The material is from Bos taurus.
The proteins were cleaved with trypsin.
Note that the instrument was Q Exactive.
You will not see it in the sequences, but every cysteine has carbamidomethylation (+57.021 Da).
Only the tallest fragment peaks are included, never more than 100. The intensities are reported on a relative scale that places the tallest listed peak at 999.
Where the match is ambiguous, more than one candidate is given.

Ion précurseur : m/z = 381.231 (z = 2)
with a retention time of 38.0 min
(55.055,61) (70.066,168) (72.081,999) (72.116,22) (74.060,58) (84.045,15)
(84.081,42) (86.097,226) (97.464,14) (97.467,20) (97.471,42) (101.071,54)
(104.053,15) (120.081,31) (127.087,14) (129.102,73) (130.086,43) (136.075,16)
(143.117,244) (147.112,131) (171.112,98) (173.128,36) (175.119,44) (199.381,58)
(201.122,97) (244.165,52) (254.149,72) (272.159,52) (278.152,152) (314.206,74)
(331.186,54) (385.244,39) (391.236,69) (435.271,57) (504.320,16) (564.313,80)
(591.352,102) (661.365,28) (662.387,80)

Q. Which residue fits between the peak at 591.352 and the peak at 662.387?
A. With a residue mass of 71.037, alanine (A) matches the gap of 71.035.

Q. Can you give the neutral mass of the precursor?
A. That works out to 760.447 Da: (m/z − 1.00728) × 2.

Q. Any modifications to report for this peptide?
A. Modifications to report: none.

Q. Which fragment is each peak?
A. {"147.112": "y(1) +K", "278.152": "y(2) +M", "391.236": "y(3) +L", "504.320": "y(4) +L", "591.352": "y(5) +S", "662.387": "y(6) +A", "171.112": "b(2) +VA", "129.102": "y(1)-H2O", "130.086": "y(1)-NH3", "143.117": "a(2)", "173.128": "internal SL-CO", "201.122": "internal SL", "254.149": "internal ASL-H2O", "272.159": "internal ASL", "314.206": "internal SLL", "385.244": "internal ASLL", "72.081": "immonium V", "84.081": "immonium K-NH3", "86.097": "immonium L/I", "104.053": "immonium M"}

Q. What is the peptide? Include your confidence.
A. VASLLMK (confidence 0.99)

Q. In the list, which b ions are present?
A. b2.

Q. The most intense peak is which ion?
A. The signal at m/z 72.081 corresponds to immonium V, namely the immonium ion of valine.